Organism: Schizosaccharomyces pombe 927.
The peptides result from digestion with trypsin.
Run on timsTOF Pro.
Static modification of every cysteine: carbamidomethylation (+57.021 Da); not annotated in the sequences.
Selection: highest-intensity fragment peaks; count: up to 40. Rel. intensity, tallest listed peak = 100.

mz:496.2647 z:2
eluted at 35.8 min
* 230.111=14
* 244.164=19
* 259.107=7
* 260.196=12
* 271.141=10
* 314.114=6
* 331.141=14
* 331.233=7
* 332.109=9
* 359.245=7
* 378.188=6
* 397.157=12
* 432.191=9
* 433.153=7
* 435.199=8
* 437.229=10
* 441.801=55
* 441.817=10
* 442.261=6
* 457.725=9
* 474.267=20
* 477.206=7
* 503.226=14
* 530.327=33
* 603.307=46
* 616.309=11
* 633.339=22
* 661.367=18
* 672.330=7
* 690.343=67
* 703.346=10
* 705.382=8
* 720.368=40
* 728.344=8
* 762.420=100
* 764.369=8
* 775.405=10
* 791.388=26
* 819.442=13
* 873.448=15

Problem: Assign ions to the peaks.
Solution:
ion	m/z
y2 +IK	260.196
y3 +A	331.233
y5 +AQ	530.327
y6 +M	661.367
y7 +T	762.420
b2 +TQ	230.111
y4-17	442.261
y8-17	873.448
y8-17^2+	437.229
internal AQA	271.141
internal MAQ	331.141
internal QTMA	432.191

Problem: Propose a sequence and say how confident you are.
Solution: TQTMAQAIK
Estimated probability: 99%
Other candidates: none found

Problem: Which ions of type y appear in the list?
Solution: y2, y3, y5, y6 and y7.

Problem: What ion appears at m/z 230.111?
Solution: The peak at m/z 230.111 is b2: the first 2 residues (TQ), charge 1+.

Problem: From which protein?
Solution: Uncharacterized mitochondrial carrier C83.13 (SPBC83.13, P78763), residues 44 to 52.

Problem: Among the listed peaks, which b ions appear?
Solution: b2.